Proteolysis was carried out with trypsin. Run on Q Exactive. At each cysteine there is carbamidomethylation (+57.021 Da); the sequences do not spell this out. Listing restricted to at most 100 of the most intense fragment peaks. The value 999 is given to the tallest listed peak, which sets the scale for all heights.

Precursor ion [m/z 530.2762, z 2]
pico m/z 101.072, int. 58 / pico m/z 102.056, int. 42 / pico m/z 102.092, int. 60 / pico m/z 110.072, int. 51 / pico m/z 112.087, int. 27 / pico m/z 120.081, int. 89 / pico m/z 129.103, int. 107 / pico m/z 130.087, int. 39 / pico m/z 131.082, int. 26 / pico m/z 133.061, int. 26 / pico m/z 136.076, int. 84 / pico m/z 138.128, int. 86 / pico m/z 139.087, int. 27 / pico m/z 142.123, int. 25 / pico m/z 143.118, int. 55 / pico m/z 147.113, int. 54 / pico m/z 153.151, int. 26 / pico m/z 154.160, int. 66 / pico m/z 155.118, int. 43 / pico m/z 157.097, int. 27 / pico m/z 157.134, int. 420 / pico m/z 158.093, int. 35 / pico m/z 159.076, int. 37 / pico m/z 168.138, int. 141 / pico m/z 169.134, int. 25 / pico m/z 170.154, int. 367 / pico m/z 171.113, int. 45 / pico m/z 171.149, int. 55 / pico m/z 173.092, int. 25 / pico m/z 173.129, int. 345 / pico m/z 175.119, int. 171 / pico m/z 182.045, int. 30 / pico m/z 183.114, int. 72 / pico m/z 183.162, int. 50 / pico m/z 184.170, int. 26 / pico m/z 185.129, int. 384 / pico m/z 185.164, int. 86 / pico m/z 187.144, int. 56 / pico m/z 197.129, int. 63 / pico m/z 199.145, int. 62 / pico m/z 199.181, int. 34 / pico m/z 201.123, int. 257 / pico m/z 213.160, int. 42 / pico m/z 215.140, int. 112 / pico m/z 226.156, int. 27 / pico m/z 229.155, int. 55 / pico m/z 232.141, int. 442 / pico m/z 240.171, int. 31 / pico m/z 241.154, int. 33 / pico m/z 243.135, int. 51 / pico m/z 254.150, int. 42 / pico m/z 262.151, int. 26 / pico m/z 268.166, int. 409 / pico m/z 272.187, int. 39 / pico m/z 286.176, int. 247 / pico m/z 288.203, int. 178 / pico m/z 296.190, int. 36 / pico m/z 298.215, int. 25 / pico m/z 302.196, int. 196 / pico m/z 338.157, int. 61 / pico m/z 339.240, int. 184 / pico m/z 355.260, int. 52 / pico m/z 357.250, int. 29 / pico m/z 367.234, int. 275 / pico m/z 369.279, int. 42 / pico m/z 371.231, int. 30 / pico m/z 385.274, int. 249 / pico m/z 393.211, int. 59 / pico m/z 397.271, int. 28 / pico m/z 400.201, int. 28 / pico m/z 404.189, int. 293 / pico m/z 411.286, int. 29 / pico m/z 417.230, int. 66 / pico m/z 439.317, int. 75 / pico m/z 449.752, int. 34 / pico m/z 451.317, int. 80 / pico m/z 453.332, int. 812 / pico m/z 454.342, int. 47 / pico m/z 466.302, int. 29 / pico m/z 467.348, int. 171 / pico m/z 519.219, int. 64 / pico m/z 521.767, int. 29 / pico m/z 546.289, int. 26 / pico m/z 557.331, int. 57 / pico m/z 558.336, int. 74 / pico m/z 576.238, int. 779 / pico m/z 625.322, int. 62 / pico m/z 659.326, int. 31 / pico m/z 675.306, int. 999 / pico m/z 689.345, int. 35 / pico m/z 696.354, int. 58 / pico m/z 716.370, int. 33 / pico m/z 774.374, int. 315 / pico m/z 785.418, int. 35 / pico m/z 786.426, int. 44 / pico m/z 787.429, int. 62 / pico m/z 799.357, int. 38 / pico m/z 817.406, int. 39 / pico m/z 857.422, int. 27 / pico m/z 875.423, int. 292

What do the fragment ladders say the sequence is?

The precursor has m/z 530.2762 and charge 2+, which gives a neutral mass of 1058.538 Da.

y series read C-terminus first; origin at water plus a proton (19.018):
y1 175.119: +156.101 = R
y2 232.141: +57.022 = G
y4 404.189: +172.048 = maybe D + G; order not shown
y5 519.219: +115.030 = D
y6 576.238: +57.019 = G
y7 675.306: +99.068 = V
y8 774.374: +99.068 = V
y9 875.423: +101.049 = T
Taking the last y ion from MH+ leaves 184.12 = maybe A + L/I; order not shown

Take a proton (1.007) as the start and read the b series from the N-terminus:
b2 185.129: +184.122 = maybe A + L/I; order not shown
b3 286.176: +101.047 = T

Combined: [184.122 Da]TVVGD[172.048 Da]GR. These steps give only the mass of each gap.

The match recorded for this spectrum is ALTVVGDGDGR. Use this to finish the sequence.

184.122 Da is AL, whose residues add up to 184.121.
172.048 Da is GD, whose residues add up to 172.048.
Calculated mass 1058.536 Da; observed 1058.538 Da.

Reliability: 99%
Explained peaks: 675.31 y7, 576.24 y6, 232.14 y2, 157.13 a2, 268.17 b3-H2O, 185.13 b2, 173.13 int TV-CO, 774.37 y8, 404.19 y4, 875.42 y9, 367.23 b4-H2O, 201.12 int TV, 286.18 b3, 175.12 y1, 215.14 int LT, 129.10 int VG-CO, 183.11 int TV-H2O, 519.22 y5, 197.13 int LT-H2O, 199.15 int VV, 338.16 y7++, 187.14 int LT-CO, 171.15 int VV-CO, 158.09 y1-NH3, 466.30 b5-H2O, 521.77 parent-NH3++, 157.10 int VG, 112.09 imm(R-NH3)